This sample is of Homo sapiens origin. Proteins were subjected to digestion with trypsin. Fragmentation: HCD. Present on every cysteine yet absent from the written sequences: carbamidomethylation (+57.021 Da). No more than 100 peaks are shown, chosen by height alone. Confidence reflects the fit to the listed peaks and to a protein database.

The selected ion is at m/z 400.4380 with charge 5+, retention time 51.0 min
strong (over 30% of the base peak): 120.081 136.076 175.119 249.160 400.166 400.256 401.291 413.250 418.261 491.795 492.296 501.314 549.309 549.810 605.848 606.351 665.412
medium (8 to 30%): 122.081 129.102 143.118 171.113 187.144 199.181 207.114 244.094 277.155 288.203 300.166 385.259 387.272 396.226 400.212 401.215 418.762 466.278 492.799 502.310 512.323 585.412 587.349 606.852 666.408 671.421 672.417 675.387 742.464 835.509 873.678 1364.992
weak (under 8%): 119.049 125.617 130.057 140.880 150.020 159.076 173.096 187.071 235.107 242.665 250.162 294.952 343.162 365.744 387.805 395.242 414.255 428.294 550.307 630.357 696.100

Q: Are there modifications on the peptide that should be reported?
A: No, none to report.

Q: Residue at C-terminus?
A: Arginine, R.

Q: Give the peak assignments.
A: 175.119 = y1, 466.278 = y3, 665.412 = y5, 835.509 = y7, 418.261 = y7++, 491.795 = y8++, 549.309 = y9++, 605.848 = y10++, 300.166 = b3, 413.250 = b4, 512.323 = b5, 675.387 = b6, 395.242 = b4-H2O, 396.226 = b4-NH3, 143.118 = int(GL-CO), 171.113 = int(GL), 249.160 = int(YI-CO), 277.155 = int(YI), 120.081 = imm. F, 136.076 = imm. Y, 250.162 = int(YI-CO) isotope, 414.255 = b4 isotope, 418.762 = y7++ isotope, 492.296 = y8++ isotope, 492.799 = y8++ 2nd isotope, 549.810 = y9++ isotope, 550.307 = y9++ 2nd isotope, 606.351 = y10++ isotope, 606.852 = y10++ 2nd isotope

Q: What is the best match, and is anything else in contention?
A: KGNLVYIIDFGLAKKYR
Match confidence: 99%
Runners-up: n/a